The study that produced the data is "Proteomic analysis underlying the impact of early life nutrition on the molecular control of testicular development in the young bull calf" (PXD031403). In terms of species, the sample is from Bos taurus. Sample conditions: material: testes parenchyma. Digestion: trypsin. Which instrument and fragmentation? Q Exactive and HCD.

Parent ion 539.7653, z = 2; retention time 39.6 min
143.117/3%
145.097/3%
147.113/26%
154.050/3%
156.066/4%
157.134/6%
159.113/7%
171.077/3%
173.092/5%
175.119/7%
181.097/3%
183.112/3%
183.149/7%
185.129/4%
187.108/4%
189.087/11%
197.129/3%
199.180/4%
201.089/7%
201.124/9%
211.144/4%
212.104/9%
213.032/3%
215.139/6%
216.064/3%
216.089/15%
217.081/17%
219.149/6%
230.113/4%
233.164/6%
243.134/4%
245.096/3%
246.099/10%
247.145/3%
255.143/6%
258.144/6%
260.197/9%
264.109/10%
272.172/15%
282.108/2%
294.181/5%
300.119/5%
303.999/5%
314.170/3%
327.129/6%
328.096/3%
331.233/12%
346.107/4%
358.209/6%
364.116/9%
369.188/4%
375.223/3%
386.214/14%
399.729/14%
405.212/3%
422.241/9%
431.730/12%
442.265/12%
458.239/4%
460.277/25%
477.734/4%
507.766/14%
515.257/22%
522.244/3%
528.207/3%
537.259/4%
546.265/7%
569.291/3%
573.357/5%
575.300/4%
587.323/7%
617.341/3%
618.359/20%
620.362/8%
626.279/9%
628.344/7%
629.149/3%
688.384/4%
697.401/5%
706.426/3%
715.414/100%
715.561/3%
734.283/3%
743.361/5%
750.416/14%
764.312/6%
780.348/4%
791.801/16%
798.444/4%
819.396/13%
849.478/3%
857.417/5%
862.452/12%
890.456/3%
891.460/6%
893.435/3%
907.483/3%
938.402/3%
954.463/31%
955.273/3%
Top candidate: SEM(+15.99)PPVQFK
P(correct): 0.99
Other candidates: none
Bonds covered: 6 of 8
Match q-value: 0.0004
Species: Bos taurus
Observed mass: 1077.516 Da
Stretches of unproven order: S1-E2, P5-V6
What each peak is:
- y1, 147.113
- a2, 189.087
- b2, 217.081
- y2, 294.181
- b3-64, 300.119
- b3-18, 346.107
- y6^2, 358.209
- b3, 364.116
- y7-64^2, 399.729
- y3-17, 405.212
- y3, 422.241
- y7^2, 431.730
- parent-64^2, 507.766
- y5, 618.359
- y6, 715.414
- y7, 862.452